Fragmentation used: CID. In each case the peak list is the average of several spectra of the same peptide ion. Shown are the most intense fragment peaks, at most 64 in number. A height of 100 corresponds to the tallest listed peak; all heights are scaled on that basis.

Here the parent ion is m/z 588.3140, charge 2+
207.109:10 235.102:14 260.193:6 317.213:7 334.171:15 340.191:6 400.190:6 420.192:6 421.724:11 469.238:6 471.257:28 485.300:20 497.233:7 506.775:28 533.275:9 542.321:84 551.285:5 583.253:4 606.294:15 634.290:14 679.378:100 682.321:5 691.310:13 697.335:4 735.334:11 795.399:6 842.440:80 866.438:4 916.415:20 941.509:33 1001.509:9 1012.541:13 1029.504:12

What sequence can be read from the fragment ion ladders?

Taking the precursor at m/z 588.3140 with its charge of 2+, we get a neutral mass of 1174.613 Da.

y series (read from the C-terminus; start 19.018, water plus a proton):
y2 260.193: +241.175 = a gap (could be K + L/I, in either order)
y3 317.213: +57.020 = G
y5 485.300: +168.087 = a gap (could be A + P, in either order)
y6 542.321: +57.021 = G
y7 679.378: +137.057 = H
y8 842.440: +163.062 = Y
y9 941.509: +99.069 = V
y10 1012.541: +71.032 = A
The whole peptide (MH+) lies 163.08 above the last y ion, matching Y

b ions in order from the N-terminus, measured from a proton (1.007):
b2 235.102: +234.095 = a gap (could be A + Y, or F + S, or H + P, in either order)
b3 334.171: +99.069 = V
b4 497.233: +163.062 = Y
b5 634.290: +137.057 = H
b6 691.310: +57.020 = G
b? 916.415: +225.105 = a gap (could be P + Q, in either order)
b? 1029.504: +113.089 = L/I
Remainder from the last b ion to MH+ minus water: 128.11 = K

Sequence with mass gaps: YAVYHG[168.087]GLK. Any L could be I.

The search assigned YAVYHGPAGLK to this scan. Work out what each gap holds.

Gap 168.087 -> PA (168.090)
Its calculated mass is 1174.613 Da, and the precursor gives 1174.613.

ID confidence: 0.99
Explained peaks: 260.193 (y2+); 317.213 (y3+); 485.300 (y5+); 542.321 (y6+); 679.378 (y7+); 340.191 (y7++); 842.440 (y8+); 421.724 (y8++); 941.509 (y9+); 471.257 (y9++); 1012.541 (y10+); 506.775 (y10++); 235.102 (b2+); 334.171 (b3+); 497.233 (b4+); 634.290 (b5+); 691.310 (b6+); 916.415 (b9+); 1029.504 (b10+); 207.109 (a2+); 469.238 (a4+); 606.294 (a5+); 1001.509 (a10+); 400.190 (internal VYH)